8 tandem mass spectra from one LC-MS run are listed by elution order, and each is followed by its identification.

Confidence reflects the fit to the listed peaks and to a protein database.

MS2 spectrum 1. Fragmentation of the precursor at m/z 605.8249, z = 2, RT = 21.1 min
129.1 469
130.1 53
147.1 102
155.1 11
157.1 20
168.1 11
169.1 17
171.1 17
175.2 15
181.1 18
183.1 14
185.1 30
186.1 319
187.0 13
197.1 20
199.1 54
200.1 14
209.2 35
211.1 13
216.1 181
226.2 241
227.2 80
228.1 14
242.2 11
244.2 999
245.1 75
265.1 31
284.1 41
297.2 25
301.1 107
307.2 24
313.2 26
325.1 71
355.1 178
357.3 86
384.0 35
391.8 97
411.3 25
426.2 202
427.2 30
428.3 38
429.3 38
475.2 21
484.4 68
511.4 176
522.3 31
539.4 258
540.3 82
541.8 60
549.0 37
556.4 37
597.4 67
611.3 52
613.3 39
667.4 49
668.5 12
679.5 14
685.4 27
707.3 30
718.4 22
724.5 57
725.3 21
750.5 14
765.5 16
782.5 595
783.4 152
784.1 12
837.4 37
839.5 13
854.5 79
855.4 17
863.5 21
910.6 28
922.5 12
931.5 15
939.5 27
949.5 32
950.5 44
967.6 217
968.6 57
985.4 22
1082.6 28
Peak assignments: 147.1 y1+, 357.3 y3+, 428.3 y4+, 556.4 y5+, 685.4 y6+, 782.5 y7+, 391.8 y7++, 910.6 y8+, 549.0 y10++, 301.1 b3+, 429.3 b4+, 854.5 b8+, 129.1 y1-H2O+, 539.4 y5-NH3+, 667.4 y6-H2O+, 284.1 b3-NH3+, 837.4 b8-NH3+, 950.5 b9-NH3+, 216.1 a2+, 939.5 a9+, 226.2 y2-H2O+ or b2-H2O+, 244.2 y2+ or b2+, 967.6 y9+ or b9+, 540.3 y5-NH3+ 13C, 855.4 b8+ 13C
Hits: {"NEGKPEQALPK": "high, 99%"}

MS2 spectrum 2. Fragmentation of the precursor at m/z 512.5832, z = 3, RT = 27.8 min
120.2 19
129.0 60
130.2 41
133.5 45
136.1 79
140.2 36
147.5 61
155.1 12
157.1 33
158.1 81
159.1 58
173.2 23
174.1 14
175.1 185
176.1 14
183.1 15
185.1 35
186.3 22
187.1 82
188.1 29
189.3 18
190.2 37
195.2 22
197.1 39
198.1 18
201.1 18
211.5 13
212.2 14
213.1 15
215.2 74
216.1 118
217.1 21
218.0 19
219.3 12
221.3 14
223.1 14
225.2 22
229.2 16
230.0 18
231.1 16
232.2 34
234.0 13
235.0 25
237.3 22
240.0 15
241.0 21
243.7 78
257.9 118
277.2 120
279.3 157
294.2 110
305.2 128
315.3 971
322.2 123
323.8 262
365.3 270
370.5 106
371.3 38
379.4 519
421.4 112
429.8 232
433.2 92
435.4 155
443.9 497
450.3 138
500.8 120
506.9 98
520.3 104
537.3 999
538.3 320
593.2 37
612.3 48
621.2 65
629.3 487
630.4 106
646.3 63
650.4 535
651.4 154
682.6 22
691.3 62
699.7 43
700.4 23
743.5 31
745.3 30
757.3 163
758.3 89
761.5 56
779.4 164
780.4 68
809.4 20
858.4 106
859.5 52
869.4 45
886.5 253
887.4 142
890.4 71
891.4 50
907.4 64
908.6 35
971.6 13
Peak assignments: 175.1 y1+, 322.2 y2+, 450.3 y3+, 537.3 y4+, 650.4 y5+, 779.4 y6+, 907.4 y7+, 294.2 b2+, 257.9 b4++, 629.3 b5+, 315.3 b5++, 757.3 b6+, 379.4 b6++, 886.5 b7+, 443.9 b7++, 157.1 y1-H2O+, 158.1 y1-NH3+, 305.2 y2-NH3+, 433.2 y3-NH3+, 520.3 y4-NH3+, 277.2 b2-NH3+, 612.3 b5-NH3+, 869.4 b7-NH3+, 506.9 precursor-H2O+++, 136.1 imm(Y), 538.3 y4+ 13C, 630.4 b5+ 13C, 651.4 y5+ 13C, 758.3 b6+ 13C, 780.4 y6+ 13C, 887.4 b7+ 13C, 908.6 y7+ 13C
Hits: {"HRYGDQEISQFR": "high, 99%"}

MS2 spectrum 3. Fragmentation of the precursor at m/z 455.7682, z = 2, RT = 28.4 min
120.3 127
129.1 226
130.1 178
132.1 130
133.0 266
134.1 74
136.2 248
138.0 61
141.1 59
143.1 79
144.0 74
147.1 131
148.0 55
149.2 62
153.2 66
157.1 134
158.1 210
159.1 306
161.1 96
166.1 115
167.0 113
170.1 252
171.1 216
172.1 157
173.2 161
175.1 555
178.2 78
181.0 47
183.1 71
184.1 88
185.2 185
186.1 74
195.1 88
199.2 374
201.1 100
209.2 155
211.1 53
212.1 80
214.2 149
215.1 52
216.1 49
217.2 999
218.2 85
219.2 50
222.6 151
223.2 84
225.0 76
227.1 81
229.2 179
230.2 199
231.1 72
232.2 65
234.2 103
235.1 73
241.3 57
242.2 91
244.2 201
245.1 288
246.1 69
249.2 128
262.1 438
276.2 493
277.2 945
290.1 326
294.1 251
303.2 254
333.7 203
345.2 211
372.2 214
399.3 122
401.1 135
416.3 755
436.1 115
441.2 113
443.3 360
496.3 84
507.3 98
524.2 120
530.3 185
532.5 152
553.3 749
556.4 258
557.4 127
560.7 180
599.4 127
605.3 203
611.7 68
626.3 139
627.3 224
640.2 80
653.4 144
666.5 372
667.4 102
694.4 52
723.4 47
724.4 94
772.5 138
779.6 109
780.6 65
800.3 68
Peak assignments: 175.1 y1+, 246.1 y2+, 345.2 y3+, 416.3 y4+, 553.3 y5+, 277.2 y5++, 666.5 y6+, 779.6 y7+, 245.1 b2+, 157.1 y1-H2O+, 158.1 y1-NH3+, 229.2 y2-NH3+, 227.1 b2-H2O+, 217.2 a2+, 667.4 y6+ 13C, 780.6 y7+ 13C
Hits: {"MLLHAVAR": "high, 99%"}

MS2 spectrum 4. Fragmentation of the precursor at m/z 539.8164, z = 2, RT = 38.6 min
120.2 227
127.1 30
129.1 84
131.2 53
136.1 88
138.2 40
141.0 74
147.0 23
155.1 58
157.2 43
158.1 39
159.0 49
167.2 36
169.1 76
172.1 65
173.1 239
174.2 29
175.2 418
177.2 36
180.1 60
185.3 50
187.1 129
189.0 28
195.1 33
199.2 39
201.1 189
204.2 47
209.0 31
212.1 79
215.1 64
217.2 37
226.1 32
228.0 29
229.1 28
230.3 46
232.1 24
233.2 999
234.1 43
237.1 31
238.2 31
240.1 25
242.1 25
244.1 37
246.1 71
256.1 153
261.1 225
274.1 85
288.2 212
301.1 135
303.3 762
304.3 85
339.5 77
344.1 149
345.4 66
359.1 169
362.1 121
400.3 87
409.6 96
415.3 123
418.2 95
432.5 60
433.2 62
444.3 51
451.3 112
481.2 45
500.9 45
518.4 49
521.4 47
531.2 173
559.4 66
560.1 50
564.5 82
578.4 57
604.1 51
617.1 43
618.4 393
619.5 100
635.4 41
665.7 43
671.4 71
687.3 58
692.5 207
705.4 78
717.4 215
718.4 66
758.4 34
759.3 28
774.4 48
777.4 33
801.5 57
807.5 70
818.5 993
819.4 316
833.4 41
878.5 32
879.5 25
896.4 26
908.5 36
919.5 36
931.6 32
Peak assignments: 175.2 y1+, 303.3 y2+, 418.2 y3+, 618.4 y5+, 717.4 y6+, 359.1 y6++, 818.5 y7+, 931.6 y8+, 261.1 b2+, 362.1 b3+, 157.2 y1-H2O+, 400.3 y3-H2O+, 801.5 y7-NH3+, 344.1 b3-H2O+, 758.4 b7-H2O+, 233.2 a2+, 619.5 y5+ 13C, 718.4 y6+ 13C, 819.4 y7+ 13C
Hits: {"FITVSLDKR": "high, 99%"}

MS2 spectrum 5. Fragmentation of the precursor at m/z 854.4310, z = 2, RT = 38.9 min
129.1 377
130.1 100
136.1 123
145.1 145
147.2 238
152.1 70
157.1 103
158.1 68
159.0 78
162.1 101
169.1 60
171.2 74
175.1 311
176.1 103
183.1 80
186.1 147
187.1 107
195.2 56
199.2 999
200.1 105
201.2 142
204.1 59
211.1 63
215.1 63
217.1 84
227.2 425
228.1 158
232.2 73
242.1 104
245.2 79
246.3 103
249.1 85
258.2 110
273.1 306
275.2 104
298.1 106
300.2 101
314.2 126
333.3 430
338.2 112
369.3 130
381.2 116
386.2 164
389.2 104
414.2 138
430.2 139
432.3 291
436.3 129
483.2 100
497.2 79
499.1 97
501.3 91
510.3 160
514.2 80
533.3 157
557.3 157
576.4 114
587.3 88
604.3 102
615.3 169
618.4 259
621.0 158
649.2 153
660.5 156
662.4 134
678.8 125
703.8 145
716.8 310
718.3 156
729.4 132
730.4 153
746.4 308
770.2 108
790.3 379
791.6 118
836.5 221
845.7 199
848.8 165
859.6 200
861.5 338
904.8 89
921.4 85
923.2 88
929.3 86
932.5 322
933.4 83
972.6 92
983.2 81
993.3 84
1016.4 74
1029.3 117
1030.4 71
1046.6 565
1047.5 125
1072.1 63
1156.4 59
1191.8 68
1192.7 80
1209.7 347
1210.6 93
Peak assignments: 147.2 y1+, 246.3 y2+, 333.3 y3+, 432.3 y4+, 618.4 y6+, 746.4 y7+, 861.5 y8+, 932.5 y9+, 1046.6 y10+, 1209.7 y11+, 227.2 b2+, 314.2 b3+, 662.4 b6+, 129.1 y1-H2O+, 1192.7 y11-NH3+, 199.2 a2+, 845.7 precursor-H2O++, 136.1 imm(Y), 933.4 y9+ 13C, 1047.5 y10+ 13C, 1210.6 y11+ 13C
Hits: {"IISGQYNADQGEVSVK": "high, 99%"}

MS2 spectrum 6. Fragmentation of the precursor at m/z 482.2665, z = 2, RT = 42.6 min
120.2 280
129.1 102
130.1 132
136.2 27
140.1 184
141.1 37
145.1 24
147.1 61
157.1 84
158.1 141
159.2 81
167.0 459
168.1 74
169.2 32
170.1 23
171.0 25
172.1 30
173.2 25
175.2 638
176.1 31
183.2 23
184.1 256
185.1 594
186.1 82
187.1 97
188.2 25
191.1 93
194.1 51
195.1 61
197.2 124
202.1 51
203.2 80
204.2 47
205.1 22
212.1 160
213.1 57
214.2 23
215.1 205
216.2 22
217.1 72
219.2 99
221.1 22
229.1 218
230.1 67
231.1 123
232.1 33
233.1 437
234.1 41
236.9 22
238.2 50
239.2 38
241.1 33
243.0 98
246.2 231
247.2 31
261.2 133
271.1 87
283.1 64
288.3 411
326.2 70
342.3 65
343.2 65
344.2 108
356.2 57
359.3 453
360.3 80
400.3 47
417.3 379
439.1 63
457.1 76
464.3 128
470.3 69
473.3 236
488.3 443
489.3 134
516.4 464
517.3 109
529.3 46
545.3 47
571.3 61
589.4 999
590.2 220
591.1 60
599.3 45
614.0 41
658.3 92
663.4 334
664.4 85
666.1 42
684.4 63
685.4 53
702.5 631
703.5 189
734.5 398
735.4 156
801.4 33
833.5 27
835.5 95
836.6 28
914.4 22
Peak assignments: 175.2 y1+, 288.3 y2+, 417.3 y3+, 516.4 y4+, 663.4 y5+, 734.5 y6+, 835.5 y7+, 157.1 y1-H2O+, 158.1 y1-NH3+, 400.3 y3-NH3+, 212.1 b2-H2O+, 283.1 b3-H2O+, 529.3 b5-H2O+, 658.3 b6-H2O+, 473.3 precursor-H2O++, 120.2 imm(F), 517.3 y4+ 13C, 664.4 y5+ 13C, 735.4 y6+ 13C, 836.6 y7+ 13C
Hits: {"QTAFVELR": "high, 99%"}

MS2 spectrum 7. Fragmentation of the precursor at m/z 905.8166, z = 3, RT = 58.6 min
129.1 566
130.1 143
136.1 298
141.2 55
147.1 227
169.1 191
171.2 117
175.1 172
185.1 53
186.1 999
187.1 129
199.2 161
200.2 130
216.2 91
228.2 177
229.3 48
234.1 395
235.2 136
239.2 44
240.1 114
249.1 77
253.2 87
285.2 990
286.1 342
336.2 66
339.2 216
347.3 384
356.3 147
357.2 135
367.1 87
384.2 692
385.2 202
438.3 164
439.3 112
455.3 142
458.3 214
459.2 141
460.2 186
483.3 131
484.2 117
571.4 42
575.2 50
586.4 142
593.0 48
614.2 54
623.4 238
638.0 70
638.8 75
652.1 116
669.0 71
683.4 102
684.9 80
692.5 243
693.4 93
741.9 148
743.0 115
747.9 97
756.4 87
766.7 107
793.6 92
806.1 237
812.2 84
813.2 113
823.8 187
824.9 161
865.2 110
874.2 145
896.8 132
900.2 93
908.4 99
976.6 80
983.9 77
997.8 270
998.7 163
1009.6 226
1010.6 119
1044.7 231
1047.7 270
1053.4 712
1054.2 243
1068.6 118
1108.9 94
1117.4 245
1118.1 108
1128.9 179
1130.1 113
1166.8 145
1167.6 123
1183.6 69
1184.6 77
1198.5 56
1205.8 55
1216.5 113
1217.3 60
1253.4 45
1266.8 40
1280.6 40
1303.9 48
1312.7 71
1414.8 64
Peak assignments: 147.1 y1+, 234.1 y2+, 347.3 y3+, 460.2 y4+, 623.4 y5+, 1183.6 y10+, 1312.7 y11+, 1053.4 y19++, 1117.4 y20++, 1166.8 y21++, 186.1 b2+, 285.2 b3+, 384.2 b4+, 483.3 b5+, 1068.6 b11+, 652.1 b13++, 997.8 b19++, 1128.9 b21++, 129.1 y1-H2O+, 216.2 y2-H2O+, 169.1 b2-NH3+, 356.3 a4+, 455.3 a5+, 136.1 imm(Y), 385.2 b4+ 13C
Hits: {"GQVVVKPGTTTPHTEFEGQVYILSK": "high, 99%"}

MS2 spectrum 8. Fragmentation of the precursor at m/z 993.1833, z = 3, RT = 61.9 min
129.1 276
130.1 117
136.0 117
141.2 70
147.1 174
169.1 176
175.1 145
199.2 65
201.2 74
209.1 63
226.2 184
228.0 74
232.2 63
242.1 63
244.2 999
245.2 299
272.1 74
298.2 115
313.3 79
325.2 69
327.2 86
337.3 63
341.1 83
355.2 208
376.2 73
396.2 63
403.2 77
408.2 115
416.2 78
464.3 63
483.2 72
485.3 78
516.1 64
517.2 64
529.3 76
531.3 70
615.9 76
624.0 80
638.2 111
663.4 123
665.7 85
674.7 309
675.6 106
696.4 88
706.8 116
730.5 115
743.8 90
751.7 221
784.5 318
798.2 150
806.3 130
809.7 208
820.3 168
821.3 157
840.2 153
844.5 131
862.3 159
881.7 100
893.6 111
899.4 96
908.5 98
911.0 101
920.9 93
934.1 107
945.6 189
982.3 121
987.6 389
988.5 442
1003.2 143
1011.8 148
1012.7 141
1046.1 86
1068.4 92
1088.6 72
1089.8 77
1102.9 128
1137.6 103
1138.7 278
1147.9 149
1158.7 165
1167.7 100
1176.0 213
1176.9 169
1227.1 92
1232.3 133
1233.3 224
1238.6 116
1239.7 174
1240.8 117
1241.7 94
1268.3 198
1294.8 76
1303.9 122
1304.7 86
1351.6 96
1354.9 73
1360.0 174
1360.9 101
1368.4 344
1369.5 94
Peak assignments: 147.1 y1+, 244.2 y2+, 1238.6 y13+, 920.9 y18++, 663.4 b5+, 1137.6 b9+, 751.7 b12++, 820.3 b13++, 1011.8 b17++, 674.7 b17+++, 1068.4 b18++, 1176.0 b21++, 784.5 b21+++, 1232.3 b22++, 129.1 y1-H2O+, 226.2 y2-H2O+, 355.2 y3-H2O+, 376.2 b3-H2O+, 988.5 b8-H2O+, 987.6 precursor-H2O+++, 136.0 imm(Y)
Hits: {"YTELRPFVMHINHTGPQLSAGLAAEPK": "high, 99%"}

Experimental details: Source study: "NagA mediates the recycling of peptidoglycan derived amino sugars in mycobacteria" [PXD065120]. Species sampled: Mycolicibacterium smegmatis. Enzyme: trypsin. Note that the instrument was Orbitrap Fusion. Low-resolution MS/MS; allow 0.5 m/z on fragment masses.